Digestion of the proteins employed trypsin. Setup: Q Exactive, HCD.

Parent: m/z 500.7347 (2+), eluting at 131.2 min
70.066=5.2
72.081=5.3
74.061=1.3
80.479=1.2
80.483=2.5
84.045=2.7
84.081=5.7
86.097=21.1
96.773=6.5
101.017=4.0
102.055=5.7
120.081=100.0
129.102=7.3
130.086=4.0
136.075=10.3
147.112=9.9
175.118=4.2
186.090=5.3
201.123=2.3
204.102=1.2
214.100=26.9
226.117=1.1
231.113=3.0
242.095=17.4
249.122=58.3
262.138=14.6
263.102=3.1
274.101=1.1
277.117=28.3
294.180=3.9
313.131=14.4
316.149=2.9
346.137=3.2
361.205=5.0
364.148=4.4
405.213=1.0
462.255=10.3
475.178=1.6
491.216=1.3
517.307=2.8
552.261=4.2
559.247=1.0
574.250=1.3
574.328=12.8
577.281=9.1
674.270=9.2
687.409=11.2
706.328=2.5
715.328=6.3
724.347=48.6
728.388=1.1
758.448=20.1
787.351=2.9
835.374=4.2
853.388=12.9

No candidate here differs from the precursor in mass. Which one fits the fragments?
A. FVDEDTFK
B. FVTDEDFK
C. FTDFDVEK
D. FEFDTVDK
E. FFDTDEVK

Which one? D, FEFDTVDK. Counting the matched b and y ions gives 4 for A, 3 for B, 4 for C, 8 for D and 3 for E.

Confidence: very strong, 99%
Fragment ions: Imm-F (120.08), a2 (249.12), y6 (724.35), b2 (277.12), y2 (262.14), y7 (853.39), y4 (462.26), y1 (147.11), y5 (577.28), y1-H2O (129.10), Imm-K-NH3 (84.08), Imm-E (102.06), Imm-V (72.08), y3 (361.21), int FDT (364.15), y7-H2O (835.37), y1-NH3 (130.09), int FDT-H2O (346.14), int FD (263.10), int DTV (316.15), Imm-E-H2O (84.05), int TV (201.12), Imm-T (74.06)